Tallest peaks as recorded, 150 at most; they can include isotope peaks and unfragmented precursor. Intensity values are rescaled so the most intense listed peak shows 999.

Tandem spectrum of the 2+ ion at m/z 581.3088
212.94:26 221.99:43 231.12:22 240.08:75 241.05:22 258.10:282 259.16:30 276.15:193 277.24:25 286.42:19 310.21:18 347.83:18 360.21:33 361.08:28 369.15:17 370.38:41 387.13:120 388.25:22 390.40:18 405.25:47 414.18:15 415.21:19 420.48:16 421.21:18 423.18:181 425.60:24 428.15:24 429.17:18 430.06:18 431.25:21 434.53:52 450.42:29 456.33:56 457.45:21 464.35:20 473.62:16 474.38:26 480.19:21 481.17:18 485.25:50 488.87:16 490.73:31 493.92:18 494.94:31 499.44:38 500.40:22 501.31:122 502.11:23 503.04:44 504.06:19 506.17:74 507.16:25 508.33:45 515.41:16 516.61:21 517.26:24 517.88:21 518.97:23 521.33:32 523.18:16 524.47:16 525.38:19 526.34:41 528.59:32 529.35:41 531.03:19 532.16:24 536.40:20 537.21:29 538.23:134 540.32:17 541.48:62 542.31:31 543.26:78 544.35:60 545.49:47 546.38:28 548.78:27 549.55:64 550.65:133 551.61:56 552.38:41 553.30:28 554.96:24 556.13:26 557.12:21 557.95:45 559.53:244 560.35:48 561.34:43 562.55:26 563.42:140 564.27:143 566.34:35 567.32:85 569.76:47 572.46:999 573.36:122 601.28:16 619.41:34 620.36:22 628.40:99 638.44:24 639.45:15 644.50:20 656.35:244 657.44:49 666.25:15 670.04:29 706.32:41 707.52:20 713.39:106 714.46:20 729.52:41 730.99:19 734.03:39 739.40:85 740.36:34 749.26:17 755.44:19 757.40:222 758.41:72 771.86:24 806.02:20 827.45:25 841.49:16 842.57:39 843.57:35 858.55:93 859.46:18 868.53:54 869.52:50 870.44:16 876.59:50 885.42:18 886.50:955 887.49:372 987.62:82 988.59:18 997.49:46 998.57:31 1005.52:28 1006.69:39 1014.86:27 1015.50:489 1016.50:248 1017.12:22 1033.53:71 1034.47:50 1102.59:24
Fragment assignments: 258.10: a2 or y2-H2O, 276.15: y2, 387.13: y3-H2O, 405.25: y3, 456.33: b4, 457.45: b4 13C, 506.17: y4, 507.16: y4 13C, 543.26: b5, 572.46: prec-H2O^2+, 619.41: y5, 628.40: a6, 638.44: b6-H2O, 656.35: b6, 657.44: b6 13C, 706.32: y6, 739.40: b7-H2O, 757.40: b7, 758.41: b7 13C, 868.53: b8-H2O, 886.50: b8, 887.49: b8 13C, 997.49: b9-H2O, 998.57: b9-H2O 13C, 1005.52: y9, 1015.50: b9, 1016.50: b9 13C
Proposed sequence: REGLSLTEEK [almost certain, 99%]
Modifications: none
Formula: C48H84N14O19
Monoisotopic mass: 1160.6037 Da
Explained intensity: 51%
Bonds covered: 7 of 9
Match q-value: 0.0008
Taxon: Bacillus subtilis
Order taken from the database: E2-L4

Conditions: Origin (species): Bacillus subtilis subsp. subtilis str. 168. Recorded for this sample: strain: 168 trp+; material: cells; extract: Lys-C digest; method: LTQ Orbitrap Elite, CID. Fragmentation method: CID. Fragments were measured at unit resolution, so match them within 0.5 m/z.